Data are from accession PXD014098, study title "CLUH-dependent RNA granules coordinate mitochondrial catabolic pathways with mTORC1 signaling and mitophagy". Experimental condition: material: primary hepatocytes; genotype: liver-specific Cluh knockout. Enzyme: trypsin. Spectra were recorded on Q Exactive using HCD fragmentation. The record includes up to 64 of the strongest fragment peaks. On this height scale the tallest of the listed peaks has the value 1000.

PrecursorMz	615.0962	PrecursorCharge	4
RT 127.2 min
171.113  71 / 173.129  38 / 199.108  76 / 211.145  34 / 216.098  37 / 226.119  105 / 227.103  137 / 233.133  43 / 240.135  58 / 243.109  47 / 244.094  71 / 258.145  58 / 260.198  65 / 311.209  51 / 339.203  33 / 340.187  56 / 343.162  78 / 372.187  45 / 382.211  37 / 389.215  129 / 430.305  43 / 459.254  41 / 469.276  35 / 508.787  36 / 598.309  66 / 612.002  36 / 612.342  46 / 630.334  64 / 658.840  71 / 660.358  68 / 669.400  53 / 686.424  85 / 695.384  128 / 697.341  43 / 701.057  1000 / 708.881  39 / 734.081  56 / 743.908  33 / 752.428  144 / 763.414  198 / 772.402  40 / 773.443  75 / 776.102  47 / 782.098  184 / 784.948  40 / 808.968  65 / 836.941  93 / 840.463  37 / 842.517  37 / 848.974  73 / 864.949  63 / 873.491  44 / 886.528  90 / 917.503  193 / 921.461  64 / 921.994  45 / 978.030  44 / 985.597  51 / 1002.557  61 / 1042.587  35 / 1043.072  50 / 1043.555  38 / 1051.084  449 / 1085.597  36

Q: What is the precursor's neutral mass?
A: The m/z less the proton mass (1.00728), all multiplied by 4, is 2456.356 Da.

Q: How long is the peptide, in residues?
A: The peptide has 24 residues.

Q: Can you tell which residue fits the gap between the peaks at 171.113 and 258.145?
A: For a gap of 87.032, the match is serine (S), with residue mass 87.032.

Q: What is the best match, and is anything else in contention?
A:
- IGSVPGIHQLRDVGGEGVQQGLLK	0.99

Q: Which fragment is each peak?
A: b(2) at 171.113 | b(3)-H2O at 240.135 | internal-GGE at 244.094 | b(3) at 258.145 | y(2) at 260.198 | b(4)-H2O at 339.203 | internal-VGGE at 343.162 | y(4) at 430.305 | y(17) 3+ at 612.002 | y(17) 3+ M+1 at 612.342 | y(6)-NH3 at 669.400 | y(6) at 686.424 | y(20) 3+ at 701.057 | y(21) 3+ at 734.081 | b(15) 2+ at 743.908 | y(23) 3+ at 782.098 | y(15) 2+ at 784.948 | b(17) 2+ at 836.941 | y(16)-NH3 2+ at 840.463 | y(8) at 842.517 | y(16) 2+ at 848.974 | y(17) 2+ at 917.503 | y(20) 2+ at 1051.084 | y(11) at 1085.597

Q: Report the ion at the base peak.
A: m/z 701.057 is assigned as y(20) 3+, that is, the last 20 residues (PGIHQLRDVGGEGVQQGLLK), charge 3+.

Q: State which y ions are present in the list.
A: y2, y4, y6, y8, y11, y15, y16, y17, y20, y21 and y23.

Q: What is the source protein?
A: ATP-dependent clpX-like chaperone, mitochondrial (Clpx, Q9JHS4), residues 364 to 387.

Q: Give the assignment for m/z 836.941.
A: The annotation at m/z 836.941 is b(17) 2+, which stands for the first 17 residues (IGSVPGIHQLRDVGGEG), charge 2+.